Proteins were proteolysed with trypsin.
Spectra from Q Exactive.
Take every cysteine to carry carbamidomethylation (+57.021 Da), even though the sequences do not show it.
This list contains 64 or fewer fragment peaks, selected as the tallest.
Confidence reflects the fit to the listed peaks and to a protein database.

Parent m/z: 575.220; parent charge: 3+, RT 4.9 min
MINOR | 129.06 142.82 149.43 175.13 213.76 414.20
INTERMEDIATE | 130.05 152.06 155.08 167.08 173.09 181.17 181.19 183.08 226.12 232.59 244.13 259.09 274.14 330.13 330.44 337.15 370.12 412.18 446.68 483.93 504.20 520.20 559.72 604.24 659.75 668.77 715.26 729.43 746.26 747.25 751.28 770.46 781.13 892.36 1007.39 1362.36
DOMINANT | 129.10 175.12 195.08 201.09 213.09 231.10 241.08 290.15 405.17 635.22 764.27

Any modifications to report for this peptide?
The answer is no.

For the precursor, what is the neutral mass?
Computed: 1722.638 Da. Method: (m/z − 1.00728) × 3.

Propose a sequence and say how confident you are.
EEEEAEDKEDDDDR 99%

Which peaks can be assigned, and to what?
173.09 int. EA-CO
175.12 y1
183.08 int. EA-H2O
201.09 int. EA
231.10 a2
241.08 b2-H2O
244.13 int. DK
259.09 b2
290.15 y2
330.13 int. EEA
370.12 b3-H2O
405.17 y3
446.68 y7²⁺
504.20 y8²⁺
520.20 y4
559.72 y9-H2O²⁺
604.24 y10²⁺
635.22 y5
746.26 y6-H2O
747.25 y6-NH3
764.27 y6
892.36 y7
1007.39 y8

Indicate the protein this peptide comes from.
Calreticulin (Calr, P14211), residues 378 to 391.

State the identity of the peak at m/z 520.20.
Ion y4 is the peak at m/z 520.20: the last 4 residues (DDDR), charge 1+.